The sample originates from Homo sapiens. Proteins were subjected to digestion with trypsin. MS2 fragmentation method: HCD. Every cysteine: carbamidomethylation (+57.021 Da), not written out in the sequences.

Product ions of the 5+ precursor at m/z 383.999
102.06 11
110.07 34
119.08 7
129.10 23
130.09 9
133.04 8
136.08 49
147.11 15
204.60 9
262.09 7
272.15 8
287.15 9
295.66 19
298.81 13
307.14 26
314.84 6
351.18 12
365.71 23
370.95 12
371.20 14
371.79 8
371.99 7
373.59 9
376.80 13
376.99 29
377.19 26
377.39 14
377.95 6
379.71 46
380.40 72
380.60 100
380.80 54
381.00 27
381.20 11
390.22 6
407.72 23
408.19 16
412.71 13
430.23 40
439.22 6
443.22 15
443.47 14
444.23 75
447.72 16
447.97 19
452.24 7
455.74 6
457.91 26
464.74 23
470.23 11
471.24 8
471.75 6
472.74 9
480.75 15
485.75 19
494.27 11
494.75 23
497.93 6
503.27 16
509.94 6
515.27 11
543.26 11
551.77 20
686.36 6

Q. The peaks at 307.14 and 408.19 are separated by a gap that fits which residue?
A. They sit 101.05 apart, and that matches threonine (T) (residue mass 101.05).

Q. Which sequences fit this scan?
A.
1. YNRRPAETNLRHTCK 99%

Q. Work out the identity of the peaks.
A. E immonium at 102.06 | H immonium at 110.07 | y1-H2O at 129.10 | y1-NH3 at 130.09 | C(cam) immonium at 133.04 | Y immonium at 136.08 | y1 at 147.11 | y3 2+ at 204.60 | internal TC at 262.09 | y6 3+ at 272.15 | b4 2+ at 295.66 | y2 at 307.14 | y5 2+ at 351.18 | b6 2+ at 379.71 | precursor-H2O 5+ at 380.40 | precursor-NH3 5+ at 380.60 | precursor-NH3 5+ isotope at 380.80 | precursor-NH3 5+ 2nd isotope at 381.00 | precursor-NH3 5+ 3rd isotope at 381.20 | y6 2+ at 407.72 | y3 at 408.19 | b7 2+ at 444.23 | y7-H2O 2+ at 455.74 | b11 3+ at 457.91 | y7 2+ at 464.74 | b8-H2O 2+ at 485.75 | b8 2+ at 494.75 | y8 2+ at 515.27 | b9-NH3 2+ at 543.26 | b9 2+ at 551.77 | b11 2+ at 686.36

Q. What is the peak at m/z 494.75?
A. Assignment for m/z 494.75: b8 2+, i.e. the first 8 residues (YNRRPAET), charge 2+.